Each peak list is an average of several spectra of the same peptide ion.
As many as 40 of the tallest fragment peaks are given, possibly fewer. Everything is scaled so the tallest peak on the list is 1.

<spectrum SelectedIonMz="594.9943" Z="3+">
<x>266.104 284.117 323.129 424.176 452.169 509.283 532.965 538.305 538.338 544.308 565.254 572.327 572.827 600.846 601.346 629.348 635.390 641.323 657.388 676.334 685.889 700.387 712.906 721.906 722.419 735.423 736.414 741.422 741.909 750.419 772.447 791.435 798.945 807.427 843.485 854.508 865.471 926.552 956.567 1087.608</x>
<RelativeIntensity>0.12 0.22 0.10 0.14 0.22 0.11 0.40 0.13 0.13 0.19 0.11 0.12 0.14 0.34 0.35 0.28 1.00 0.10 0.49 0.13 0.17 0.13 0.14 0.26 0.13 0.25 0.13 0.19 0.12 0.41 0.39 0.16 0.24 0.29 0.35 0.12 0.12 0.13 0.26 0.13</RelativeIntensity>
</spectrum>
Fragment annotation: y4 = 538.34; y5 = 635.39; y6 = 772.45; y7 = 843.49; y8 = 956.57; y9 = 1087.61; y9^2 = 544.31; y10^2 = 600.85; y11^2 = 657.39; y12^2 = 721.91; y13^2 = 750.42; y14^2 = 798.95; y14^3 = 532.97; b3 = 284.12; y12-H2O^2 = 712.91; y13-NH3^2 = 741.91; b4-H2O = 323.13; b5-H2O = 452.17; b6-H2O = 565.25; int PGELLM = 641.32; y10^2 iso1 = 601.35; y12^2 iso1 = 722.42
Candidates:
1) EGPGELLMLAHPLHLR (0.99)
Calculated mass: 1781.9611 Da; Share of listed intensity explained: 68%; Backbone bonds with an ion: 11 of 15; Order not fixed by the main ion series: E1-G2, L13-R16

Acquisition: Species of origin: Zea mays. Fragmentation method: CID.